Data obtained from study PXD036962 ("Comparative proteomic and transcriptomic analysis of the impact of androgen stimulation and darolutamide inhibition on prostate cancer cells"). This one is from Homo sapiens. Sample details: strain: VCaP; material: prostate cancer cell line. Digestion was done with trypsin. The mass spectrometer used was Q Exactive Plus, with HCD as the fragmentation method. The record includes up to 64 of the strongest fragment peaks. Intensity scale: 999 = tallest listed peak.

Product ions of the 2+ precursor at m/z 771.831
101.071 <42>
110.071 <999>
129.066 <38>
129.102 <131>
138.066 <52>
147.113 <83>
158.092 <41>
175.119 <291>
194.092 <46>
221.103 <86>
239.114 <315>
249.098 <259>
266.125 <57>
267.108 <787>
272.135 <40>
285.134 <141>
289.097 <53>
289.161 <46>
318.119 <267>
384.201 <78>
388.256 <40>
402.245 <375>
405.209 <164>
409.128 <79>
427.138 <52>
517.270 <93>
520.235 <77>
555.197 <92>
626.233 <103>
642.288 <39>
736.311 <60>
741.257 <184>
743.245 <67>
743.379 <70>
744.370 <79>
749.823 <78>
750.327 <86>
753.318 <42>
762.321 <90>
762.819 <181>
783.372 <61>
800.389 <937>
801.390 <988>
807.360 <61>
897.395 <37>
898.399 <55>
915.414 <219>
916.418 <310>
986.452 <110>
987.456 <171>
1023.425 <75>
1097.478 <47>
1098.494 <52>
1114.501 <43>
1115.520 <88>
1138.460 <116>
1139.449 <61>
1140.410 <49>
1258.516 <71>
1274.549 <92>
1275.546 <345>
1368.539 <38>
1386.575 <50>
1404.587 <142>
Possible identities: {"TGTFREDTDDTER": "90%"}
Modified residues: none | Theoretical neutral mass: 1541.6594 Da | Explained intensity: 9% | Bonds covered: 4 of 12 | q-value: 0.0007 | Organism: Homo sapiens | Measured neutral mass: 1541.647 Da
Peak identities: 158.092: y1-NH3, 175.119: y1, 405.209: y3, 520.235: y4, 736.311: y6, 807.360: b7, 1023.425: b9, 1138.460: b10, 1368.539: b12